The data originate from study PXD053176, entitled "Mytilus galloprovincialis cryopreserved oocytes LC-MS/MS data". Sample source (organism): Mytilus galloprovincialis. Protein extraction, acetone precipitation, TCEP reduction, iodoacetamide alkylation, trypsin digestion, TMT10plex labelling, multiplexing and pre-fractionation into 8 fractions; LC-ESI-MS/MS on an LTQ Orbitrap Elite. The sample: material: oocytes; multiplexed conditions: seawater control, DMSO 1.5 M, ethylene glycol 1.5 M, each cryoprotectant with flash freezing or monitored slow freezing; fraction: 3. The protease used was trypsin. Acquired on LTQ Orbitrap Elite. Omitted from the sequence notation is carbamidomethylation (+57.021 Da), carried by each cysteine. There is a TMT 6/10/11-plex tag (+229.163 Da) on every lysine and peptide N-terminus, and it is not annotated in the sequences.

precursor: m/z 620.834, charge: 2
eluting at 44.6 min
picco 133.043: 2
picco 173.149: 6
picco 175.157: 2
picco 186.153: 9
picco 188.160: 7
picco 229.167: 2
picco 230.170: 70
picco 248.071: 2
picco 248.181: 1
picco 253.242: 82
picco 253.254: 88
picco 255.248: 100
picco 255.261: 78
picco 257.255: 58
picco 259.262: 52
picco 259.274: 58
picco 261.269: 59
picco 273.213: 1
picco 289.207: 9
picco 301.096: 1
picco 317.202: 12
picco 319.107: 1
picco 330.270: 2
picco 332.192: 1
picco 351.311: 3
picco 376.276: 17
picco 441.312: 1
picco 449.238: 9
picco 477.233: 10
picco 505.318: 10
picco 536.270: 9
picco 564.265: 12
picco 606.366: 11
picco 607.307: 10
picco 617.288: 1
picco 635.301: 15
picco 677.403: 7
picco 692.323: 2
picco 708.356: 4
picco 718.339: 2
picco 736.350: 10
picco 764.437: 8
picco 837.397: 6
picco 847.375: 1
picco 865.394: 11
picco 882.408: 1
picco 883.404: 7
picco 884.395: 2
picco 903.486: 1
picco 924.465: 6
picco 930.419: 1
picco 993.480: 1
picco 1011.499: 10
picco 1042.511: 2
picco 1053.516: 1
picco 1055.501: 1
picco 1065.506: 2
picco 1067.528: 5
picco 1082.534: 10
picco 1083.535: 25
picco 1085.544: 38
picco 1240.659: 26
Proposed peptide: SCSATEK
Conf.: secure
Mods: only the fixed ones
Formula: C45[13C]8H91N11[15N]2O18S
Intensity explained: 28%
Cleavages seen: 6 of 6
Protein: Uncharacterized protein (MGAL_10B086024, A0A8B6DCX7)
Position in protein: 36-42
Specificity: one end was not made by the enzyme
Order not fixed by the main ion series: none
Identified fragments: 133.043 is imm(C(cam)), 230.170 is whole tag, 289.207 is a1, 317.202 is b1, 376.276 is y1, 449.238 is a2, 477.233 is b2, 505.318 is y2, 536.270 is a3, 564.265 is b3, 606.366 is y3, 607.307 is a4, 617.288 is b4-H2O, 635.301 is b4, 677.403 is y4, 708.356 is a5, 718.339 is b5-H2O, 736.350 is b5, 764.437 is y5, 837.397 is a6, 847.375 is b6-H2O, 865.394 is b6, 924.465 is y6, 1240.659 is precursor